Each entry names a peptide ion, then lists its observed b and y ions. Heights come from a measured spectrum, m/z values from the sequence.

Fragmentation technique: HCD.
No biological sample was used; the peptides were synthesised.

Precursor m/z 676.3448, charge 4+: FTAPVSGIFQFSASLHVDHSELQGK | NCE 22
```
249.123,141 b2
320.160,38 b3
552.278,51 y15^3
575.286,13 y10^2
594.964,38 y16^3
631.828,26 y11^2
643.987,128 y17^3
660.335,38 b7
661.352,26 y6
675.344,51 y12^2
700.688,13 y19^3
710.863,90 y13^2
729.699,103 y20^3
754.379,256 y14^2
762.722,38 y21^3
773.419,90 b8
795.073,1000 y22^3
818.752,667 y23^3
827.913,308 y15^2
852.434,26 y24^3
852.755,38 b24^3
891.942,128 y16^2
920.488,13 b9
965.476,103 y17^2
1048.546,38 b10
1050.529,13 y19^2
1094.045,77 y20^2
```

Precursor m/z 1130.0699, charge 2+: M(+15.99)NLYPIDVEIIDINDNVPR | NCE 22
```
175.119,20 y1
262.086,130 b2
272.172,180 y2
371.240,20 y3
375.170,470 b3
485.283,30 y4
538.233,740 b4
714.353,110 y6
748.370,70 b6
827.437,40 y7
861.457,170 y15^2
863.397,70 b7
942.464,230 y8
942.989,180 y16^2
962.465,110 b8
999.531,70 y17^2
1055.548,170 y9
1056.552,40 y18^2
1091.508,30 b9
1168.632,80 y10
1204.592,90 b10
1297.675,190 y11
1317.676,120 b11
1396.743,120 y12
1432.703,30 b12
1511.770,110 y13
1545.787,30 b13
1721.907,1000 y15
1884.970,150 y16
1987.968,60 b17
```

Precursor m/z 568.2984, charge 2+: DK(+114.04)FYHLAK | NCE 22
```
147.113,350 y1
218.150,210 y2
331.234,220 y3
358.172,310 b2
468.293,260 y4
505.241,220 b3
510.785,780 y7^2
631.356,380 y5
668.304,160 b4
778.425,1000 y6
805.363,190 b5
918.447,340 b6
989.484,420 b7
```

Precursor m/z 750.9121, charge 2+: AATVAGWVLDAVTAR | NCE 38
```
143.081,230 b2
175.119,310 y1
244.129,610 b3
246.156,90 y2
343.198,150 b4
347.204,160 y3
446.272,90 y4
471.256,30 b6
517.309,1000 y5
629.351,10 y12^2
632.336,260 y6
657.336,20 b7
745.420,480 y7
756.404,20 b8
844.489,530 y8
1030.568,260 y9
1087.589,830 y10
1158.627,680 y11
1257.695,80 y12
1358.743,20 y13
```

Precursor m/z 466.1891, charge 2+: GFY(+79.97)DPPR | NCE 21
```
175.119,70 y1
205.097,210 b2
272.172,50 y2
369.224,1000 y3
437.678,200 y6^2
448.127,180 b3
484.251,120 y4
563.154,520 b4
660.207,20 b5
727.281,540 y5
```